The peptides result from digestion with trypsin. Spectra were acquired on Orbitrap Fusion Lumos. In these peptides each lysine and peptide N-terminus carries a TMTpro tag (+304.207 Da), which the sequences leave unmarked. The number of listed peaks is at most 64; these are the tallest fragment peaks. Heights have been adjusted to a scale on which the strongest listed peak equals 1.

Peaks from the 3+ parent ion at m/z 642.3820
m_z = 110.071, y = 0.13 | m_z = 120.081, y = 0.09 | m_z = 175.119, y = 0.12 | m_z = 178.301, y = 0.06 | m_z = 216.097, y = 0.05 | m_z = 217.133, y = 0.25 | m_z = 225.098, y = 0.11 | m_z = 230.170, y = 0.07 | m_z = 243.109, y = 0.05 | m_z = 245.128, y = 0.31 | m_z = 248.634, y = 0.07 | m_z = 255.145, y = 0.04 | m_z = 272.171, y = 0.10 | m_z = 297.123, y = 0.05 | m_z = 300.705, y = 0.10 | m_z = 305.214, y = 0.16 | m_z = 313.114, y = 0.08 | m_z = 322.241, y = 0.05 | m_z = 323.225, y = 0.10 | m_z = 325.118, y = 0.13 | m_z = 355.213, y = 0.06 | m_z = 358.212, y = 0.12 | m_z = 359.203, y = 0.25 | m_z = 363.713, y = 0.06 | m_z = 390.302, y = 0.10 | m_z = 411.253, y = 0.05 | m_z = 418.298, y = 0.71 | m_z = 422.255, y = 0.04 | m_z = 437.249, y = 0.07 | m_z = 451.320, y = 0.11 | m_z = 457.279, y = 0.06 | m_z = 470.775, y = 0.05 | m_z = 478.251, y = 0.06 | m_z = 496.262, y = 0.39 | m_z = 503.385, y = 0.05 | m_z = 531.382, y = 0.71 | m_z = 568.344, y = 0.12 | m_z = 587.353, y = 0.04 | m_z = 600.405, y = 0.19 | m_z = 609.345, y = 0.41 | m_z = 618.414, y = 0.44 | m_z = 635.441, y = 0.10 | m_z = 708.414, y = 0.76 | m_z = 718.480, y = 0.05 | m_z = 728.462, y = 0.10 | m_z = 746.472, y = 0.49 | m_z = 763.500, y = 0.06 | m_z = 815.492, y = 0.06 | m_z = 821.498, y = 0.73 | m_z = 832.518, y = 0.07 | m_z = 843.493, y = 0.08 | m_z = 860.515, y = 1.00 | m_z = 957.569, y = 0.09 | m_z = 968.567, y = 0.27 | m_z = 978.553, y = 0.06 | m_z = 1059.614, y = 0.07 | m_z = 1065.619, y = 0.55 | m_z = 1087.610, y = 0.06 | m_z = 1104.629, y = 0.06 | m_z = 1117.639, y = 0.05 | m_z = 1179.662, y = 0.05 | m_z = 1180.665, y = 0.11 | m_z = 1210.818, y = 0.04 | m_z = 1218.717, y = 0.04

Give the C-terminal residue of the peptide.
Arginine [R].

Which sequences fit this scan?
LLSQNPFIVLHSPR
Assignment confidence: very strong
Runners-up: none

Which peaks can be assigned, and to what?
110.071 -> H immonium, 120.081 -> F immonium, 175.119 -> y1, 216.097 -> SQ internal, 217.133 -> PF-CO internal, 225.098 -> HS internal, 243.109 -> QN internal, 245.128 -> PF internal, 248.634 -> y4++, 255.145 -> y2-NH3, 272.171 -> y2, 305.214 -> whole tag, 358.212 -> PFI internal, 359.203 -> y3, 390.302 -> a1, 411.253 -> y7++, 418.298 -> b1, 437.249 -> VLHS internal, 457.279 -> PFIV internal, 478.251 -> y4-H2O, 496.262 -> y4, 503.385 -> a2, 531.382 -> b2, 600.405 -> b3-H2O, 609.345 -> y5, 618.414 -> b3, 708.414 -> y6, 718.480 -> a4, 728.462 -> b4-H2O, 746.472 -> b4, 821.498 -> y7, 832.518 -> a5, 843.493 -> b5-NH3, 860.515 -> b5, 957.569 -> b6, 968.567 -> y8, 1065.619 -> y9, 1087.610 -> b7-NH3, 1104.629 -> b7, 1179.662 -> y10

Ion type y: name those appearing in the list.
y1, y2, y3, y4, y5, y6, y7, y8, y9 and y10.

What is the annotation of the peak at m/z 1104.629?
m/z 1104.629 represents b7, namely the first 7 residues (LLSQNPF), charge 1+.

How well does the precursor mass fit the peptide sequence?
Compared with the calculated m/z (642.3812), the error amounts to +1.2 ppm.